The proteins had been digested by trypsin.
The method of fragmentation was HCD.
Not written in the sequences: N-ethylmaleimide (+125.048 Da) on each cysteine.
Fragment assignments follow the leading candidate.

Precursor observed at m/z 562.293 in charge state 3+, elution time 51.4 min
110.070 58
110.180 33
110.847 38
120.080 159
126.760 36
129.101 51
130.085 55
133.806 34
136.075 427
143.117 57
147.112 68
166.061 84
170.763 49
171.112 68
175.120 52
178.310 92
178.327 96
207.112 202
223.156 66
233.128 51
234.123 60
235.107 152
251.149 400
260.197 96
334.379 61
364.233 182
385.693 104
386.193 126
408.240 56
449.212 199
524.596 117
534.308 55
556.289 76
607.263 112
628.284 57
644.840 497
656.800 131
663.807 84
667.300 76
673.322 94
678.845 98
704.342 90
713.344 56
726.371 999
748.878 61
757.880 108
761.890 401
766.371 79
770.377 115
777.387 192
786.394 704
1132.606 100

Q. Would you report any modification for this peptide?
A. No.

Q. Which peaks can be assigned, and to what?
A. 147.112 (y1 +K); 260.197 (y2 +I); 408.240 (y7^2+); 1132.606 (y10 +TTD); 678.845 (y12^2+ +SH); 757.880 (y14^2+ +GT); 786.394 (y15^2+ +G); 524.596 (y15^3+); 171.112 (b2 +LG); 628.284 (b12^2+); 663.807 (b13^2+ +A); 713.344 (b14^2+ +V); 129.101 (y1-18); 130.085 (y1-17); 748.878 (y14-18^2+); 777.387 (y15-18^2+); 704.342 (b14-18^2+); 143.117 (a2); 556.289 (parent-18^3+); 110.070 (imm(H)); 120.080 (imm(F))

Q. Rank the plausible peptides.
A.
1. LGGTSHTTDFTHAVIK, probability 0.99